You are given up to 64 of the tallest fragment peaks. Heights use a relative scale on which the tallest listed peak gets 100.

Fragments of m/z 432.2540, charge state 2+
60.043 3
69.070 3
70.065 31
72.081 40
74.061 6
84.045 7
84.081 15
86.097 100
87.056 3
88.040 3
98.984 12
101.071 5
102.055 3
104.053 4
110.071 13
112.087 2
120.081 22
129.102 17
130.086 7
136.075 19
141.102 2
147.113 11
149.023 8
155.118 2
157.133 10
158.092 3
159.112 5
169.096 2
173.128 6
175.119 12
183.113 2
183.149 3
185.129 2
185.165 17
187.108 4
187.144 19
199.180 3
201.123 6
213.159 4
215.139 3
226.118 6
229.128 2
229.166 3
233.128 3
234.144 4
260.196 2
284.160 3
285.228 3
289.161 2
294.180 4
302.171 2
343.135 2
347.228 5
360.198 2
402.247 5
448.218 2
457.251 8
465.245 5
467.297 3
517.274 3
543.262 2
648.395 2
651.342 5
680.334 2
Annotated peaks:
147.113 → y1
294.180 → y2
465.245 → y4
233.128 → y4^2
651.342 → y6
213.159 → b2
129.102 → y1-H2O
130.086 → y1-NH3
448.218 → y4-NH3
185.165 → a2
159.112 → int. SV-CO
169.096 → int. SV-H2O
173.128 → int. LS-CO
183.113 → int. LS-H2O
187.108 → int. SV
201.123 → int. LS
60.043 → immonium S
72.081 → immonium V
84.081 → immonium K-NH3
86.097 → immonium L/I
87.056 → immonium N
120.081 → immonium F
Putative IDs:
1) VLSVGNFK, 98%
Chemical formula: C40H66N10O11
Theoretical neutral mass: 862.4913 Da
Precursor error: +2.5 ppm
Observed mass: 862.493 Da
Order not shown by the fragments: V1-L2, S3-V4, G5-N6

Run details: Sampled organism(s): Schistosoma mansoni. Recorded for this sample: material: male posterior third (back end); time: adult, 45 days after mouse infection; sex: male. The proteins underwent trypsin digestion.